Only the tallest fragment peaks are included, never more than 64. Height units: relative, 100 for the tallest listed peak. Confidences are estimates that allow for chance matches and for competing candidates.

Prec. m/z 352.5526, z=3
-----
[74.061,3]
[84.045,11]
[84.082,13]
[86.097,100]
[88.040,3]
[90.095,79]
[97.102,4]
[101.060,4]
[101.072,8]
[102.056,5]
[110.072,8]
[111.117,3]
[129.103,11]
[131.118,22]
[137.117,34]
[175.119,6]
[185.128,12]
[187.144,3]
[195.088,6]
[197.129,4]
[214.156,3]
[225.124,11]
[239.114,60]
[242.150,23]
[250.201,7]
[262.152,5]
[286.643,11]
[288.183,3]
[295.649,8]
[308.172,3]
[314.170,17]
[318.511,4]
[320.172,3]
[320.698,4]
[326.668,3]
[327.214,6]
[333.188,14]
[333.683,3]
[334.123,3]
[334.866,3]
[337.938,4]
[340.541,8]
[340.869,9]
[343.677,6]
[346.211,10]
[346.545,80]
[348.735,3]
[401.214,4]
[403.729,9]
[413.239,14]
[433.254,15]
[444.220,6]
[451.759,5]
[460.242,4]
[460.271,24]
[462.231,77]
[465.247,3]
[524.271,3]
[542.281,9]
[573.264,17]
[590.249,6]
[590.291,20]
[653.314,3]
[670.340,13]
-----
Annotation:
imm(E-H2O): 84.05
imm(L/I): 86.10
imm(Q): 101.07
imm(E): 102.06
y_1: 185.13
b_2: 250.20
y_2: 314.17
y_5-H2O^2: 326.67
y_6^2: 403.73
y_3: 413.24
y_7-NH3^2: 451.76
y_7^2: 460.27
y_4-H2O: 524.27
y_4: 542.28
y_5-NH3: 653.31
y_5: 670.34
Hits:
  K(+8)LK(+8)QEVER(+10) | 0.99
PTMs: a heavy SILAC label on K1, a heavy SILAC label on K3 and a heavy SILAC label on R8; Calculated mass: 1054.6345 Da; Precursor mass error: +1.4 ppm; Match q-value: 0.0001; Residues the ladder does not order: none

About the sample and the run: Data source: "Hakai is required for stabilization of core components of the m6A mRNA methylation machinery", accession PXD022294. The sample was sourced from Drosophila melanogaster. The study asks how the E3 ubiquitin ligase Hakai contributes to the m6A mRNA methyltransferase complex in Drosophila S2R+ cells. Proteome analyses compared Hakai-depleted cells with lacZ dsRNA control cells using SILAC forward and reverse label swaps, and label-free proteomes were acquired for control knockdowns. Experimental condition: strain: S2R+; material: cells; silac mix: Hakai knockdown (heavy) vs lacZ control knockdown (light), forward. Proteolytic enzyme: trypsin. Fragment spectra were generated by HCD and measured on Q Exactive Plus.